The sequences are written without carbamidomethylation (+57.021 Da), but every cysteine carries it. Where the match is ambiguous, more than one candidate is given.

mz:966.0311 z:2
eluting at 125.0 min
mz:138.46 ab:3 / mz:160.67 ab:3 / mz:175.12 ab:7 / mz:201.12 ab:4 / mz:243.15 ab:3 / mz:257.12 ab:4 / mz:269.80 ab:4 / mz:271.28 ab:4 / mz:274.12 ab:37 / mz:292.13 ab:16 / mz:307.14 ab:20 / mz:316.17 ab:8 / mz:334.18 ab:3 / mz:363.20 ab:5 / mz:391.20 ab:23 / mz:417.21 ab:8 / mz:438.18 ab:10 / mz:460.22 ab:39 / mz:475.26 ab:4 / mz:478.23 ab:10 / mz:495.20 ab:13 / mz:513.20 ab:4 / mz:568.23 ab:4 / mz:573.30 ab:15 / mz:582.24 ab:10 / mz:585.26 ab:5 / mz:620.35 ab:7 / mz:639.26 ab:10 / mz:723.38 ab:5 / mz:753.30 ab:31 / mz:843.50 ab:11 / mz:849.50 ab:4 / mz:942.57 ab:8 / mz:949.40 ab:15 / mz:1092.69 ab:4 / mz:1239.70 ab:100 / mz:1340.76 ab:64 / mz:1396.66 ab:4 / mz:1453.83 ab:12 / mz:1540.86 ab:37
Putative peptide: (+43.01)-TFVSITPAEVGVLVGKDR, 90%
Elemental formula: C86H143N23O27 | Monoisotopic mass: 1930.0524 Da | Error: -2.4 ppm | Backbone bonds with an ion: 9 of 17 | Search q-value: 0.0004 | From protein: Profilin-1 (Pfn1, P62963) | Residues: 39-56 | Stretches of unproven order: T1-F2, P7-E9, G11-V14, G15-D17
Identified fragments: 1239.70 (y12), 1340.76 (y13), 460.22 (b4-H2O), 1540.86 (y15), 274.12 (b2-H2O), 391.20 (b3), 292.13 (b2), 573.30 (b5-H2O), 1453.83 (y14), 843.50 (y8), 478.23 (b4), 942.57 (y9), 620.35 (y12 2+), 175.12 (y1), 363.20 (a3), 475.26 (y4), 201.12 (SI internal)

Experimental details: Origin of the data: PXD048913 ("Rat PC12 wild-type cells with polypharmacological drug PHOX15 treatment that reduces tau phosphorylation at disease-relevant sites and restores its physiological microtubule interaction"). This sample is of Rattus norvegicus origin. Protease: trypsin. Tandem mass spectra were obtained on Q Exactive.